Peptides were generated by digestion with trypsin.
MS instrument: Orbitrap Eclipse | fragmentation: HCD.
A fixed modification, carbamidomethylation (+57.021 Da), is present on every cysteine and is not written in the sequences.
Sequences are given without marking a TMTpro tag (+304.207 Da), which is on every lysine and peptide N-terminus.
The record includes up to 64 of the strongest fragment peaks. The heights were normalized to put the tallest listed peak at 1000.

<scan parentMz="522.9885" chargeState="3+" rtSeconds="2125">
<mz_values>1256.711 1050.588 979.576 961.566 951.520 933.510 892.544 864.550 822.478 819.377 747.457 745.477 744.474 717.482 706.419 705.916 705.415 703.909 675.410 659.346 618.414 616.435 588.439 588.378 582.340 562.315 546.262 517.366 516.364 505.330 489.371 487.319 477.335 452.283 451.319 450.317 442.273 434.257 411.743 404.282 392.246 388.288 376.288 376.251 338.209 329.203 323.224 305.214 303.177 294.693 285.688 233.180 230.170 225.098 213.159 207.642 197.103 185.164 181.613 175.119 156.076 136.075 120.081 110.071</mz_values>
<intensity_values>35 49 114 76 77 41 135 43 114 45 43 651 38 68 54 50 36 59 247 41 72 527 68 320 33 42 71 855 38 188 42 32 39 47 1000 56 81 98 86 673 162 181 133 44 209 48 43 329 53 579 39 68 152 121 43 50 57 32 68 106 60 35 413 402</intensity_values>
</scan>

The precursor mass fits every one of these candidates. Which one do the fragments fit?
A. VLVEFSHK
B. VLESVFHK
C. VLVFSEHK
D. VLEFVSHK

Option: A; peptide: VLVEFSHK. Number of matched b and y ions: 16 for A, 8 for B, 10 for C and 11 for D.

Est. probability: 99%
Labelled peaks: Imm-H = 110.07, Imm-F = 120.08, LV-CO internal = 185.16, SH-CO internal = 197.10, LV internal = 213.16, SH internal = 225.10, y2++ = 294.69, tag ion = 305.21, y3-H2O++ = 329.20, y3++ = 338.21, a1+ = 376.29, b1+ = 404.28, y4++ = 411.74, y1+ = 451.32, a2+ = 489.37, b2+ = 517.37, y7++ = 582.34, y2+ = 588.38, a3+ = 588.44, b3+ = 616.44, y3+ = 675.41, a4+ = 717.48, b4+ = 745.48, y4+ = 822.48, a5+ = 864.55, b5+ = 892.54, y5-H2O+ = 933.51, y5+ = 951.52, b6-H2O+ = 961.57, b6+ = 979.58, y6+ = 1050.59